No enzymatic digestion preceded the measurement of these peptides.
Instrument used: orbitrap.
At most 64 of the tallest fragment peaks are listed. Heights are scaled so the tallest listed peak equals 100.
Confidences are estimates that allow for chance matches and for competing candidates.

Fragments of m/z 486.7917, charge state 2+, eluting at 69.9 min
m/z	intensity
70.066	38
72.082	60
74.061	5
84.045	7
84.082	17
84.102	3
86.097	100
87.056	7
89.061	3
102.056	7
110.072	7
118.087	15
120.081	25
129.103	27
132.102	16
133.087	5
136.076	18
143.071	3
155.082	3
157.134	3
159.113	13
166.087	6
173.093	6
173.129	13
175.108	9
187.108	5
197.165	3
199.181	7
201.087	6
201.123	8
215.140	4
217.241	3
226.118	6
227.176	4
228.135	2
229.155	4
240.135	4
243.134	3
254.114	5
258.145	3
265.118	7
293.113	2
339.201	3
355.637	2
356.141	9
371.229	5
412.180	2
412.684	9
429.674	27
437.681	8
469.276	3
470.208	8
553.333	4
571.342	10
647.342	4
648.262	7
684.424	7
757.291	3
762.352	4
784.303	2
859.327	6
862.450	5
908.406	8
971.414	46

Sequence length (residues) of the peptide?
9 amino acid residues.

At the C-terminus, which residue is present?
V (valine).

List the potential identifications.
KEISLLNGV
Probability: 90%
Alternative assignments: LSGISLAVNV (prob. 5%)
Another sequence also explains some of the peaks.

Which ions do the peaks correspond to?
[(72.082, "immonium V"), (84.045, "immonium E-H2O"), (84.082, "immonium K-NH3"), (86.097, "immonium L/I"), (87.056, "immonium N"), (102.056, "immonium E"), (118.087, "y1"), (175.108, "y2"), (240.135, "b2-H2O"), (258.145, "b2"), (371.229, "b3"), (553.333, "b5-H2O"), (571.342, "b5"), (684.424, "b6")]

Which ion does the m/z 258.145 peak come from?
m/z 258.145, ion b2, the first 2 residues (KE), charge 1+.

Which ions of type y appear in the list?
y1 and y2.

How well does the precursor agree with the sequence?
Using the theoretical m/z of 486.7898, one obtains an error of +3.8 ppm.